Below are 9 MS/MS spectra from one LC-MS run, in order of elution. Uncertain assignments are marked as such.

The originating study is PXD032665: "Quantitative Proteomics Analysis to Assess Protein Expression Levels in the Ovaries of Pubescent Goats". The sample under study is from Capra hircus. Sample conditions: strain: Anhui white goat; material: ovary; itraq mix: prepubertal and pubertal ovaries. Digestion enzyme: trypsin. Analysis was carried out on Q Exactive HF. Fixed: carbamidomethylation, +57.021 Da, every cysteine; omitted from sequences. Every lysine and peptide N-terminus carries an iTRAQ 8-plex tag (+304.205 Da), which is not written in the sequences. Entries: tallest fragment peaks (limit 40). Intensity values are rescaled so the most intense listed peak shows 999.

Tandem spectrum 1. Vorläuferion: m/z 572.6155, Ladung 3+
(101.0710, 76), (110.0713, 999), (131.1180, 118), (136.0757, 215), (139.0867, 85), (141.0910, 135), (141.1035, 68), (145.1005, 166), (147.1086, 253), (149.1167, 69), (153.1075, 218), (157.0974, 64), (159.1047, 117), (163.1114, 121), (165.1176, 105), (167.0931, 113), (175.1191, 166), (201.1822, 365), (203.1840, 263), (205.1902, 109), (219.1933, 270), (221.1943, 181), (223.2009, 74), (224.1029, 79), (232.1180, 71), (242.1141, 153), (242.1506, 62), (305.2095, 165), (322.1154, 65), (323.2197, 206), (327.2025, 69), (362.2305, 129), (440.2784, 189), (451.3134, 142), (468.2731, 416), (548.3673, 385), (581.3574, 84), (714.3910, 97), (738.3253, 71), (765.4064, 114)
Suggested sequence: GCTDSLNM(+15.99)TLQR (confidence 90%)
Precursor mass error: -2.2 ppm; Explained intensity: 8%; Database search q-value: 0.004; Protein match: PDZ and LIM domain 5 (PDLIM5, A0A452DY60)
Matched peaks:
(101.0710, 76) <immonium Q>, (110.0713, 999) <none>, (131.1180, 118) <none>, (136.0757, 215) <none>, (139.0867, 85) <none>, (141.0910, 135) <none>, (141.1035, 68) <none>, (145.1005, 166) <none>, (147.1086, 253) <none>, (149.1167, 69) <none>, (153.1075, 218) <none>, (157.0974, 64) <none>, (159.1047, 117) <none>, (163.1114, 121) <none>, (165.1176, 105) <none>, (167.0931, 113) <none>, (175.1191, 166) <y1+>, (201.1822, 365) <none>, (203.1840, 263) <none>, (205.1902, 109) <none>, (219.1933, 270) <none>, (221.1943, 181) <none>, (223.2009, 74) <none>, (224.1029, 79) <none>, (232.1180, 71) <none>, (242.1141, 153) <none>, (242.1506, 62) <none>, (305.2095, 165) <none>, (322.1154, 65) <none>, (323.2197, 206) <none>, (327.2025, 69) <none>, (362.2305, 129) <b1+>, (440.2784, 189) <none>, (451.3134, 142) <none>, (468.2731, 416) <none>, (548.3673, 385) <none>, (581.3574, 84) <none>, (714.3910, 97) <y6-CH4SO+>, (738.3253, 71) <b4+>, (765.4064, 114) <none>

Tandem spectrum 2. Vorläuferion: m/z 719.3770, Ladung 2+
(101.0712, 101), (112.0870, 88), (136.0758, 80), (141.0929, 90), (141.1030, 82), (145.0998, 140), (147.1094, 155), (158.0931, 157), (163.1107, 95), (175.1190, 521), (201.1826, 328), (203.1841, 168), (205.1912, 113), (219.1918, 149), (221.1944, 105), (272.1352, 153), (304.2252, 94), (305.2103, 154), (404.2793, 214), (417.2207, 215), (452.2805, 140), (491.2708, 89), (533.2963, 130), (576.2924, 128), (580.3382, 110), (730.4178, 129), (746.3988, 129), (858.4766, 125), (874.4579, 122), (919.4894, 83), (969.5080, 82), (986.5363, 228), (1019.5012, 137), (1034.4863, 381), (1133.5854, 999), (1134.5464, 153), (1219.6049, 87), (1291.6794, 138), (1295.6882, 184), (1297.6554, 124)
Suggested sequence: VCQGIGMVNR (confidence 99%)
Precursor mass error: -9.8 ppm; Explained intensity: 32%; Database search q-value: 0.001
Matched peaks:
(101.0712, 101) <immonium Q>, (112.0870, 88) <immonium R-NH3>, (136.0758, 80) <none>, (141.0929, 90) <none>, (141.1030, 82) <none>, (145.0998, 140) <none>, (147.1094, 155) <none>, (158.0931, 157) <y1-NH3+>, (163.1107, 95) <none>, (175.1190, 521) <y1+>, (201.1826, 328) <none>, (203.1841, 168) <none>, (205.1912, 113) <none>, (219.1918, 149) <none>, (221.1944, 105) <none>, (272.1352, 153) <y2-NH3+>, (304.2252, 94) <none>, (305.2103, 154) <whole tag>, (404.2793, 214) <b1+>, (417.2207, 215) <none>, (452.2805, 140) <none>, (491.2708, 89) <none>, (533.2963, 130) <none>, (576.2924, 128) <y5+>, (580.3382, 110) <none>, (730.4178, 129) <none>, (746.3988, 129) <y7+>, (858.4766, 125) <none>, (874.4579, 122) <y8+>, (919.4894, 83) <b6+>, (969.5080, 82) <none>, (986.5363, 228) <none>, (1019.5012, 137) <none>, (1034.4863, 381) <y9+>, (1133.5854, 999) <none>, (1134.5464, 153) <none>, (1219.6049, 87) <none>, (1291.6794, 138) <none>, (1295.6882, 184) <none>, (1297.6554, 124) <none>

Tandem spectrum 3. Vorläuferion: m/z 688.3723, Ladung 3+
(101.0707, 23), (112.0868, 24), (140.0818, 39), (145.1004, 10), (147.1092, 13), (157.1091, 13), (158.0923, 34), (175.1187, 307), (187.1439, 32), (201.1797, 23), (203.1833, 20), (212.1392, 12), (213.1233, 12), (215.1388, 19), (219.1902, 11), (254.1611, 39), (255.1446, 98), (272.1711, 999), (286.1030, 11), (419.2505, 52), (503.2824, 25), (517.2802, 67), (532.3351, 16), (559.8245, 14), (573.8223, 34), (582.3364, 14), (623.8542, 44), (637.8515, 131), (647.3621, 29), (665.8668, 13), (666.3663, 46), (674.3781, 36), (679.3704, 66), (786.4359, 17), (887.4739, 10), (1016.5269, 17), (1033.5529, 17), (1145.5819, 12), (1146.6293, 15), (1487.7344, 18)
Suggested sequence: NIDRTELQTITSDPR (confidence 99%)
Precursor mass error: -0.5 ppm; Explained intensity: 85%; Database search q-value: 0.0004
Matched peaks:
(101.0707, 23) <immonium Q>, (112.0868, 24) <immonium R-NH3>, (140.0818, 39) <none>, (145.1004, 10) <none>, (147.1092, 13) <none>, (157.1091, 13) <y1-H2O+>, (158.0923, 34) <y1-NH3+>, (175.1187, 307) <y1+>, (187.1439, 32) <internal-TI-CO>, (201.1797, 23) <none>, (203.1833, 20) <none>, (212.1392, 12) <none>, (213.1233, 12) <none>, (215.1388, 19) <internal-TI>, (219.1902, 11) <none>, (254.1611, 39) <y2-H2O+>, (255.1446, 98) <y2-NH3+>, (272.1711, 999) <y2+>, (286.1030, 11) <none>, (419.2505, 52) <b1+>, (503.2824, 25) <none>, (517.2802, 67) <b6++>, (532.3351, 16) <b2+>, (559.8245, 14) <none>, (573.8223, 34) <b7++>, (582.3364, 14) <none>, (623.8542, 44) <none>, (637.8515, 131) <b8++>, (647.3621, 29) <b3+>, (665.8668, 13) <none>, (666.3663, 46) <none>, (674.3781, 36) <none>, (679.3704, 66) <b9-H2O++>, (786.4359, 17) <b4-NH3+>, (887.4739, 10) <b5-NH3+>, (1016.5269, 17) <b6-NH3+>, (1033.5529, 17) <b6+>, (1145.5819, 12) <none>, (1146.6293, 15) <b7+>, (1487.7344, 18) <none>

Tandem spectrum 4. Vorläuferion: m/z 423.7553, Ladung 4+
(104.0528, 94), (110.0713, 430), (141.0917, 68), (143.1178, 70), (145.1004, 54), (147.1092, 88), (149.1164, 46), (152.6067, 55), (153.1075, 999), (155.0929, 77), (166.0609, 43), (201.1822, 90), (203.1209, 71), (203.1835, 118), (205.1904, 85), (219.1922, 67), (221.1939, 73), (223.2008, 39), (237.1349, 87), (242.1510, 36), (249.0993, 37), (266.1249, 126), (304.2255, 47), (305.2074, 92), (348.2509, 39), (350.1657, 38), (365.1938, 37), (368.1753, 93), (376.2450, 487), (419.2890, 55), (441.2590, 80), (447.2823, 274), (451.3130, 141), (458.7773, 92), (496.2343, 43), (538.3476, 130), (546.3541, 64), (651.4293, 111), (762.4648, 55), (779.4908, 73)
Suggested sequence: AAVMVHQLSK (confidence 99%)
Precursor mass error: -5.5 ppm; Explained intensity: 51%; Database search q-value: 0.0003
Matched peaks:
(104.0528, 94) <immonium M>, (110.0713, 430) <immonium H>, (141.0917, 68) <none>, (143.1178, 70) <none>, (145.1004, 54) <none>, (147.1092, 88) <none>, (149.1164, 46) <none>, (152.6067, 55) <none>, (153.1075, 999) <none>, (155.0929, 77) <none>, (166.0609, 43) <none>, (201.1822, 90) <none>, (203.1209, 71) <none>, (203.1835, 118) <none>, (205.1904, 85) <none>, (219.1922, 67) <none>, (221.1939, 73) <none>, (223.2008, 39) <none>, (237.1349, 87) <internal-VH>, (242.1510, 36) <none>, (249.0993, 37) <none>, (266.1249, 126) <internal-HQ>, (304.2255, 47) <none>, (305.2074, 92) <none>, (348.2509, 39) <a1+>, (350.1657, 38) <none>, (365.1938, 37) <internal-VHQ>, (368.1753, 93) <internal-MVH>, (376.2450, 487) <b1+>, (419.2890, 55) <a2+>, (441.2590, 80) <none>, (447.2823, 274) <b2+>, (451.3130, 141) <y1+>, (458.7773, 92) <y5++>, (496.2343, 43) <internal-MVHQ>, (538.3476, 130) <y2+>, (546.3541, 64) <b3+>, (651.4293, 111) <y3+>, (762.4648, 55) <y4-NH3+>, (779.4908, 73) <y4+>

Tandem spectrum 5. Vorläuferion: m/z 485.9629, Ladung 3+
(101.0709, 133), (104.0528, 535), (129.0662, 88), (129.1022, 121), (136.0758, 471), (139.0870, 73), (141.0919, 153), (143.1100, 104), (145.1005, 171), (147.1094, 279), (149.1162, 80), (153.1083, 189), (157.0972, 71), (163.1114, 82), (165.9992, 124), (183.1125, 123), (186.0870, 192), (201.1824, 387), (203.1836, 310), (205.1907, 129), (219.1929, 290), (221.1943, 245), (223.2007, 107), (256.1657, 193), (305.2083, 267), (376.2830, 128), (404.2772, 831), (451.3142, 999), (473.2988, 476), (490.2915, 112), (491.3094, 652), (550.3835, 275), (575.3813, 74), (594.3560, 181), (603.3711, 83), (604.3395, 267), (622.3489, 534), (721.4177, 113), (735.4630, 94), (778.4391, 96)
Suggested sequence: VSMVGQVK (confidence 99%)
Precursor mass error: -4.9 ppm; Explained intensity: 61%; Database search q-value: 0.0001
Matched peaks:
(101.0709, 133) <immonium Q>, (104.0528, 535) <immonium M>, (129.0662, 88) <none>, (129.1022, 121) <internal-VG-CO>, (136.0758, 471) <none>, (139.0870, 73) <none>, (141.0919, 153) <none>, (143.1100, 104) <none>, (145.1005, 171) <none>, (147.1094, 279) <none>, (149.1162, 80) <none>, (153.1083, 189) <none>, (157.0972, 71) <internal-VG>, (163.1114, 82) <none>, (165.9992, 124) <none>, (183.1125, 123) <none>, (186.0870, 192) <internal-GQ>, (201.1824, 387) <none>, (203.1836, 310) <none>, (205.1907, 129) <none>, (219.1929, 290) <none>, (221.1943, 245) <none>, (223.2007, 107) <none>, (256.1657, 193) <none>, (305.2083, 267) <whole tag>, (376.2830, 128) <a1+>, (404.2772, 831) <b1+>, (451.3142, 999) <y1+>, (473.2988, 476) <b2-H2O+>, (490.2915, 112) <none>, (491.3094, 652) <b2+>, (550.3835, 275) <y2+>, (575.3813, 74) <none>, (594.3560, 181) <a3+>, (603.3711, 83) <none>, (604.3395, 267) <b3-H2O+>, (622.3489, 534) <b3+>, (721.4177, 113) <b4+>, (735.4630, 94) <y4+>, (778.4391, 96) <b5+>

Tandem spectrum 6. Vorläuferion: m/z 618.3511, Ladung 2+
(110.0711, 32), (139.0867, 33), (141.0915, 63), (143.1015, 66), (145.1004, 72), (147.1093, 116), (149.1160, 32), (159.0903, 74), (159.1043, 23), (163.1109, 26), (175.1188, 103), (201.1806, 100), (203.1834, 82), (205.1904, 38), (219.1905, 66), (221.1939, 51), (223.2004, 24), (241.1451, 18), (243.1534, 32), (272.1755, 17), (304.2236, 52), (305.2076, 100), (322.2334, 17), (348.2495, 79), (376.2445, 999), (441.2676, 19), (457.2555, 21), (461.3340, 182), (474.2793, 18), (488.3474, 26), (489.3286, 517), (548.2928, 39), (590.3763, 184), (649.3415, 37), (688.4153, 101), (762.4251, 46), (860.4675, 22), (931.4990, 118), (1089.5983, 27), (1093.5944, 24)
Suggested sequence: AGDTLWLR (confidence 99%)
Precursor mass error: -8.1 ppm; Explained intensity: 42%; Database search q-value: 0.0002
Matched peaks:
(110.0711, 32) <none>, (139.0867, 33) <none>, (141.0915, 63) <none>, (143.1015, 66) <none>, (145.1004, 72) <none>, (147.1093, 116) <none>, (149.1160, 32) <none>, (159.0903, 74) <immonium W>, (159.1043, 23) <none>, (163.1109, 26) <none>, (175.1188, 103) <y1+>, (201.1806, 100) <none>, (203.1834, 82) <none>, (205.1904, 38) <none>, (219.1905, 66) <none>, (221.1939, 51) <none>, (223.2004, 24) <none>, (241.1451, 18) <none>, (243.1534, 32) <none>, (272.1755, 17) <none>, (304.2236, 52) <none>, (305.2076, 100) <none>, (322.2334, 17) <none>, (348.2495, 79) <a1+>, (376.2445, 999) <b1+>, (441.2676, 19) <none>, (457.2555, 21) <y3-NH3+>, (461.3340, 182) <none>, (474.2793, 18) <y3+>, (488.3474, 26) <none>, (489.3286, 517) <none>, (548.2928, 39) <b3+>, (590.3763, 184) <none>, (649.3415, 37) <b4+>, (688.4153, 101) <y5+>, (762.4251, 46) <b5+>, (860.4675, 22) <y7+>, (931.4990, 118) <none>, (1089.5983, 27) <none>, (1093.5944, 24) <none>

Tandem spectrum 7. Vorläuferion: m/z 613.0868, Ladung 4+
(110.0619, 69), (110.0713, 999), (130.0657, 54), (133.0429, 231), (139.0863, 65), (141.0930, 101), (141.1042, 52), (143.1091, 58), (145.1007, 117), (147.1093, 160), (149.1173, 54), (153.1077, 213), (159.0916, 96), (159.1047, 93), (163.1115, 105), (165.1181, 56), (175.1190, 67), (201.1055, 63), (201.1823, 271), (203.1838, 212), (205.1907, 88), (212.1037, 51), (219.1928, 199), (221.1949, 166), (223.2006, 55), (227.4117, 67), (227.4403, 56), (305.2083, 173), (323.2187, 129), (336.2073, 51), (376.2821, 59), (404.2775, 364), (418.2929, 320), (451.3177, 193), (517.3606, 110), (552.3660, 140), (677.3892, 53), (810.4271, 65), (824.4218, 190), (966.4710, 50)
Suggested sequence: VLCCEWLRPELHTK (confidence 50%); alternatively VLCCEWLRPEIHTK (confidence 50%)
Matched peaks, taking the likeliest candidate:
(110.0619, 69) <none>, (110.0713, 999) <immonium H>, (130.0657, 54) <none>, (133.0429, 231) <immonium C(cam)>, (139.0863, 65) <none>, (141.0930, 101) <none>, (141.1042, 52) <none>, (143.1091, 58) <none>, (145.1007, 117) <none>, (147.1093, 160) <none>, (149.1173, 54) <none>, (153.1077, 213) <none>, (159.0916, 96) <immonium W>, (159.1047, 93) <none>, (163.1115, 105) <none>, (165.1181, 56) <none>, (175.1190, 67) <none>, (201.1055, 63) <none>, (201.1823, 271) <none>, (203.1838, 212) <none>, (205.1907, 88) <none>, (212.1037, 51) <none>, (219.1928, 199) <none>, (221.1949, 166) <none>, (223.2006, 55) <none>, (227.4117, 67) <none>, (227.4403, 56) <none>, (305.2083, 173) <none>, (323.2187, 129) <none>, (336.2073, 51) <y3-H2O++>, (376.2821, 59) <a1+>, (404.2775, 364) <b1+>, (418.2929, 320) <none>, (451.3177, 193) <y1+>, (517.3606, 110) <b2+>, (552.3660, 140) <y2+>, (677.3892, 53) <b3+>, (810.4271, 65) <none>, (824.4218, 190) <b10++>, (966.4710, 50) <b5+>

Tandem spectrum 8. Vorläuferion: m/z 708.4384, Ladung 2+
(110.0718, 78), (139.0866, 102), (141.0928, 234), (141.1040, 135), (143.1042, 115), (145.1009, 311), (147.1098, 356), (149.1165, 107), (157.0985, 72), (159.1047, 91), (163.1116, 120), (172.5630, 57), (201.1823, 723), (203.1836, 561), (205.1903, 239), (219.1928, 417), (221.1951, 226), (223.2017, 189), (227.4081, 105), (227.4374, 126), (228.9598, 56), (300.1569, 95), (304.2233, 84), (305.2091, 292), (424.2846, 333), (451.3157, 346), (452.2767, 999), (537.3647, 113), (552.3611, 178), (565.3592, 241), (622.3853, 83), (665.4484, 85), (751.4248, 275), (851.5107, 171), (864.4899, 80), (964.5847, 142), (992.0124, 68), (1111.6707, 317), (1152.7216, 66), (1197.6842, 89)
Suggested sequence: FIGELTK (confidence 99%)
Precursor mass error: -1.6 ppm; Explained intensity: 38%; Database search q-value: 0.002
Matched peaks:
(110.0718, 78) <none>, (139.0866, 102) <none>, (141.0928, 234) <none>, (141.1040, 135) <none>, (143.1042, 115) <none>, (145.1009, 311) <none>, (147.1098, 356) <none>, (149.1165, 107) <none>, (157.0985, 72) <none>, (159.1047, 91) <none>, (163.1116, 120) <none>, (172.5630, 57) <none>, (201.1823, 723) <none>, (203.1836, 561) <none>, (205.1903, 239) <none>, (219.1928, 417) <none>, (221.1951, 226) <none>, (223.2017, 189) <none>, (227.4081, 105) <none>, (227.4374, 126) <none>, (228.9598, 56) <none>, (300.1569, 95) <none>, (304.2233, 84) <none>, (305.2091, 292) <whole tag>, (424.2846, 333) <a1+>, (451.3157, 346) <y1+>, (452.2767, 999) <b1+>, (537.3647, 113) <a2+>, (552.3611, 178) <y2+>, (565.3592, 241) <b2+>, (622.3853, 83) <b3+>, (665.4484, 85) <y3+>, (751.4248, 275) <b4+>, (851.5107, 171) <y5+>, (864.4899, 80) <none>, (964.5847, 142) <y6+>, (992.0124, 68) <none>, (1111.6707, 317) <none>, (1152.7216, 66) <none>, (1197.6842, 89) <none>

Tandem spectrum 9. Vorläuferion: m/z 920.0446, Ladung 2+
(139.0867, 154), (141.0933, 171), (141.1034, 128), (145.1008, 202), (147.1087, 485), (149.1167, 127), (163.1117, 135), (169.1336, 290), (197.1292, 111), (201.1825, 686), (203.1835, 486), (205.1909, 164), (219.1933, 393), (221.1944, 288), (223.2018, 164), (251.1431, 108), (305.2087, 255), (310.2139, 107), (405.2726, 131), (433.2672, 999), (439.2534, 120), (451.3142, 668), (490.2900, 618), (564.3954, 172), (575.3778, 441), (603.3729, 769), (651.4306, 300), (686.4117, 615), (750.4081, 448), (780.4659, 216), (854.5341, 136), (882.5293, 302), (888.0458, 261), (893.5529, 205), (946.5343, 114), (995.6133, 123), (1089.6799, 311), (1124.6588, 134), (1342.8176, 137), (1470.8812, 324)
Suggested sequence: QGLM(+15.99)PVLESLK (confidence 99%)
Precursor mass error: -2.7 ppm; Explained intensity: 65%; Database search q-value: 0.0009
Matched peaks:
(139.0867, 154) <none>, (141.0933, 171) <none>, (141.1034, 128) <none>, (145.1008, 202) <none>, (147.1087, 485) <none>, (149.1167, 127) <none>, (163.1117, 135) <none>, (169.1336, 290) <internal-PV-CO>, (197.1292, 111) <internal-PV>, (201.1825, 686) <none>, (203.1835, 486) <none>, (205.1909, 164) <none>, (219.1933, 393) <none>, (221.1944, 288) <none>, (223.2018, 164) <none>, (251.1431, 108) <none>, (305.2087, 255) <whole tag>, (310.2139, 107) <none>, (405.2726, 131) <a1+>, (433.2672, 999) <b1+>, (439.2534, 120) <internal-PVLE>, (451.3142, 668) <y1+>, (490.2900, 618) <b2+>, (564.3954, 172) <y2+>, (575.3778, 441) <a3+>, (603.3729, 769) <b3+>, (651.4306, 300) <y3+>, (686.4117, 615) <b4-CH4SO+>, (750.4081, 448) <b4+>, (780.4659, 216) <y4+>, (854.5341, 136) <none>, (882.5293, 302) <b6-CH4SO+>, (888.0458, 261) <prec-CH4SO++>, (893.5529, 205) <y5+>, (946.5343, 114) <b6+>, (995.6133, 123) <b7-CH4SO+>, (1089.6799, 311) <y7+>, (1124.6588, 134) <b8-CH4SO+>, (1342.8176, 137) <y10-CH4SO+>, (1470.8812, 324) <none>